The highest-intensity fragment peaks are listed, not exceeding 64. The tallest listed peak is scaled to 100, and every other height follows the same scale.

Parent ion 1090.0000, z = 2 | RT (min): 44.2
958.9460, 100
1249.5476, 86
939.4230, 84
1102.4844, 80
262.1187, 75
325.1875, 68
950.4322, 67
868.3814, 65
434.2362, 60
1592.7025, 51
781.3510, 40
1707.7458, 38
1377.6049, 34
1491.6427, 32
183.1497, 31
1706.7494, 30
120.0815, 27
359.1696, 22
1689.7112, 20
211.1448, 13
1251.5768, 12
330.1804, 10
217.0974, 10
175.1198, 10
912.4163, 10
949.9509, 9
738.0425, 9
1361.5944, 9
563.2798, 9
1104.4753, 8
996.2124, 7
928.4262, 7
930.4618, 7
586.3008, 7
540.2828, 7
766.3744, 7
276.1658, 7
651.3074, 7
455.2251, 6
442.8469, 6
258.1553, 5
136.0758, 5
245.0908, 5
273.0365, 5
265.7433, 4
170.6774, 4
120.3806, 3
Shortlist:
#1 FNPLNTNQFYASSMEGTTR with an M+1 precursor (0.90)
Mods: none; Formula: C94H140N26O32S; Monoisotopic mass: 2176.9848 Da; Protein: DNA damage-binding protein 2 (DDB2, Q92466); Organism: Homo sapiens; Precursor neutral mass: 2177.985 Da (M+1 peak); Stretches of unproven order: F1-N2, S13-M14, G16-T17
Interpreted peaks: 120.0815: F immonium | 136.0758: Y immonium | 175.1198: y1 | 183.1497: PL-28 internal | 211.1448: PL internal | 245.0908: b2-17 | 258.1553: y2-18 | 262.1187: b2 | 276.1658: y2 | 325.1875: NPL internal | 359.1696: b3 | 434.2362: y4 | 455.2251: b4-17 | 563.2798: y5 | 586.3008: b5 | 781.3510: y7 | 868.3814: y8 | 912.4163: b8-17 | 939.4230: y9 | 949.9509: y17-18^2 | 950.4322: y17-17^2 | 958.9460: y17^2 | 1102.4844: y10 | 1249.5476: y11 | 1377.6049: y12 | 1491.6427: y13 | 1592.7025: y14 | 1689.7112: y15-17 | 1706.7494: y15 | 1707.7458: y15 M+1

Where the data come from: The sample was sourced from Homo sapiens. enzyme=trypsin. Which fragmentation method? HCD.